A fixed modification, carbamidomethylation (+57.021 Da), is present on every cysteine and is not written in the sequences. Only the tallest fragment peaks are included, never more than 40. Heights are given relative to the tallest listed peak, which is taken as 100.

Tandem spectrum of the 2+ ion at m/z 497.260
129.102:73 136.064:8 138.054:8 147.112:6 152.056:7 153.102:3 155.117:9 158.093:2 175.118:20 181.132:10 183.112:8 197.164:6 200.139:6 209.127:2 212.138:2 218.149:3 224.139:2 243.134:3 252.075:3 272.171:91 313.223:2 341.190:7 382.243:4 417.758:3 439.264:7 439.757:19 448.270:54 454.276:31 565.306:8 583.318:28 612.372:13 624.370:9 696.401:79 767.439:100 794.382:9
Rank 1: KALEIS[+79.9663]PR
Confidence: 99%
Other candidates: none in contention
Modified residues: phosphorylation on S6
Monoisotopic mass: 992.5056 Da
Matched intensity: 70%
Backbone bonds with an ion: 4 of 7
Taxon: Homo sapiens
Measured neutral mass: 992.505 Da
Order not fixed by the main ion series: K1-A2, E4-S6
Explained peaks:
mz,ion
158.093,y1-NH3
175.118,y1
183.112,b2-NH3
200.139,b2
243.134,LE internal
272.171,y2
313.223,b3
341.190,y3-H3PO4
448.270,precursor-H3PO4++
454.276,y4-H3PO4
583.318,y5-H3PO4
624.370,b6-H3PO4
696.401,y6-H3PO4
767.439,y7-H3PO4
794.382,y6

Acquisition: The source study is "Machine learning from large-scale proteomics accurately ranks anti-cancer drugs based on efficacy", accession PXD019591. The biological material was derived from Homo sapiens. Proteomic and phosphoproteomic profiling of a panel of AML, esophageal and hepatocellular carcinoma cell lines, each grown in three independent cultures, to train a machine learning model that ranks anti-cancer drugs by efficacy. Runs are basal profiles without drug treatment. The sample: material: cancer cell line. Proteins were cut into peptides with trypsin. MS used: Q Exactive Plus.